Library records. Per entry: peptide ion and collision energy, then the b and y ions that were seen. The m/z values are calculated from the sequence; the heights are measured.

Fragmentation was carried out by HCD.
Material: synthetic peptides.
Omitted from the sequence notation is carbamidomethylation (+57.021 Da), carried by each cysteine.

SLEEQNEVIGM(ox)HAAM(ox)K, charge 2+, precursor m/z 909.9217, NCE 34
147.113 120 y1
201.123 999 b2
294.148 280 y2
330.166 599 b3
365.185 360 y3
436.222 333 y4
445.715 40 y8 2+
459.209 373 b4
573.281 466 y5
587.267 160 b5
680.821 40 y12 2+
701.310 146 b6
720.317 93 y6
777.338 746 y7
809.864 40 y14 2+
830.353 266 b7
890.422 586 y8
929.421 107 b8
989.491 320 y9
1118.533 146 y10
1232.576 293 y11
1360.635 53 y12
1454.658 67 b13
1489.677 53 y13

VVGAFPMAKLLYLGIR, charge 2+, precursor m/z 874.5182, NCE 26
327.203 200 b4
474.271 200 b5
637.886 500 y11 2+
711.421 400 y12 2+
775.450 500 y14 2+
824.984 200 y15 2+
847.540 100 y7
1274.765 999 y11
1421.834 100 y12

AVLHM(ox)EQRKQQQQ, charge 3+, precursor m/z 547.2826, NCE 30
147.076 470 y1
171.113 480 b2
275.135 60 y2
284.197 60 b3
472.257 120 y7 2+
491.250 300 b8 2+
610.296 350 y9 2+
619.327 80 b10 2+
678.826 719 y10 2+
683.356 290 b11 2+
735.368 999 y11 2+
747.386 430 b12 2+
784.902 90 y12 2+

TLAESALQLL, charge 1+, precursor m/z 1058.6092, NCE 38
132.102 150 y1
215.139 999 b2
245.186 60 y2
286.176 629 b3
415.219 200 b4
502.251 110 b5
573.288 270 b6
686.372 60 b7

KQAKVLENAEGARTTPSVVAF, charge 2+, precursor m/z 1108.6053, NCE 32
166.086 62 y1
237.123 62 y2
257.161 125 b2
328.198 343 b3
456.293 375 b4
555.361 437 b5
619.345 156 y6
668.445 312 b6
797.488 250 b7
799.436 94 b15 2+
891.479 187 b17 2+
911.531 125 b8
941.013 718 b18 2+
977.541 94 y9
980.529 125 y19 2+
982.568 156 b9
990.547 999 b19 2+
1026.066 749 b20 2+
1044.558 62 y20 2+
1105.600 375 y11
1111.611 125 b10
1234.643 250 y12
1239.669 62 b12
1305.680 312 y13
1395.770 62 b13
1419.723 468 y14
1496.818 62 b14
1548.765 500 y15
1661.849 687 y16
1760.918 281 y17
1889.013 62 y18
1960.050 94 y19

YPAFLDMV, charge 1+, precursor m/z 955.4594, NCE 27
261.123 390 b2
332.160 759 b3
479.229 819 b4
592.313 739 b5
624.306 270 y5
707.340 999 b6
792.396 330 y7
838.380 470 b7

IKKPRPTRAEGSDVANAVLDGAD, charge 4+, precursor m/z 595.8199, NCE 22
134.045 160 y1
205.082 100 y2
262.103 70 y3
377.130 110 y4
490.214 120 y5
512.627 20 b14 3+
536.306 40 b15 3+
574.320 300 b16 3+
597.999 999 b17 3+
631.022 719 b18 3+
668.716 150 b19 3+
707.059 230 b20 3+
718.902 20 b13 2+
726.066 410 b21 3+
749.745 70 b22 3+
768.436 50 b14 2+
803.955 50 b15 2+
860.976 80 b16 2+
896.495 370 b17 2+
946.029 180 b18 2+

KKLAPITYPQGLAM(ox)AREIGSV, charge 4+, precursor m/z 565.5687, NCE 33
118.086 999 y1
129.102 260 b2 2+
205.118 519 y2
257.197 80 b2
262.140 80 y3
269.689 90 b5 2+
326.231 80 b6 2+
370.281 50 b3
375.224 10 y4
376.755 170 b7 2+
380.897 20 b10 3+
399.905 30 b11 3+
441.318 220 b4
458.287 260 b8 2+
506.813 60 b9 2+
510.290 20 b14 3+
538.371 100 b5
560.295 20 y11 2+
599.353 220 b11 2+
624.324 30 y12 2+
629.017 30 b17 3+
651.455 100 b6
660.367 70 y6
672.851 200 y13 2+
685.719 20 b19 3+
691.414 40 b13 2+
731.405 80 y7
752.503 220 b7
754.382 20 y14 2+
878.440 70 y8
915.566 320 b8
943.022 60 b17 2+
945.493 20 y18 2+
949.477 80 y9
1028.075 50 b19 2+
1119.583 30 y11

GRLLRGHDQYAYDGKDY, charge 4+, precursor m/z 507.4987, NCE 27
182.081 100 y1
297.108 50 y2
299.129 20 y5 2+
302.507 30 b8 3+
345.193 330 b9 3+
380.661 130 y6 2+
395.743 60 b7 2+
399.548 310 b10 3+
416.180 70 y7 2+
423.227 190 b11 3+
425.203 40 y3
453.257 320 b8 2+
482.225 210 y4
515.923 50 b13 3+
517.286 999 b9 2+
597.251 370 y5
598.818 689 b10 2+
615.971 40 b16 3+
634.336 769 b11 2+
715.868 40 b12 2+
760.315 440 y6
801.892 10 b14 2+
831.352 100 y7
994.415 20 y8

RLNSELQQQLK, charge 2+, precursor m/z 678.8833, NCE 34
147.113 350 y1
260.197 310 y2
270.192 30 b2
300.659 30 b5 2+
357.201 120 b6 2+
384.235 60 b3
388.255 80 y3
421.230 150 b7 2+
471.267 60 b4
485.259 120 b8 2+
516.314 60 y4
549.289 80 b9 2+
600.310 809 b5
605.831 40 b10 2+
644.373 40 y5
713.394 819 b6
757.457 40 y6
841.453 999 b7
969.511 709 b8
973.531 50 y8
1097.570 649 b9
1210.654 190 b10

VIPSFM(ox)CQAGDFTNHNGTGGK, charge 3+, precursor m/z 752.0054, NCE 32
147.113 279 y1
204.134 186 y2
213.160 604 b2
261.156 279 y3
335.667 232 y7 2+
362.203 209 y4
392.688 256 y8 2+
419.225 325 y5
443.212 209 y9 2+
516.747 418 y10 2+
533.268 767 y6
602.771 163 y12 2+
638.289 279 y13 2+
670.327 511 y7
702.319 116 y14 2+
782.334 488 y15 2+
784.370 349 y8
855.852 302 y16 2+
885.417 395 y9
929.386 418 y17 2+
972.902 534 y18 2+
1021.428 999 y19 2+
1032.486 349 y10
1147.513 139 y11
1204.534 511 y12
1275.571 465 y13
1563.661 139 y15

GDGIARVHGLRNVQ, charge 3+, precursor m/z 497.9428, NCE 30
147.076 240 y1
173.056 170 b2
230.077 80 b3
246.145 10 y2
343.161 20 b4
403.717 120 b8 2+
412.230 70 y7 2+
432.228 30 b9 2+
461.764 10 y8 2+
516.289 20 y4
539.815 70 y9 2+
566.820 120 b11 2+
570.299 30 b6
575.334 929 y10 2+
623.842 70 b12 2+
629.373 60 y5
631.876 190 y11 2+
660.386 999 y12 2+
669.368 60 b7
673.376 100 b13 2+
686.394 270 y6
717.900 20 y13 2+
823.453 30 y7

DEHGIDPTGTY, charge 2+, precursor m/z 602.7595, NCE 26
182.081 959 y1
245.077 10 b2
283.129 430 y2
340.150 120 y3
382.136 130 b3
382.664 30 b7 2+
433.188 90 b8 2+
439.157 130 b4
441.198 20 y4
461.699 140 b9 2+
512.223 440 b10 2+
538.251 240 y5
552.241 320 b5
653.278 60 y6
667.268 999 b6
764.321 60 b7
865.369 310 b8
922.390 500 b9
1023.438 380 b10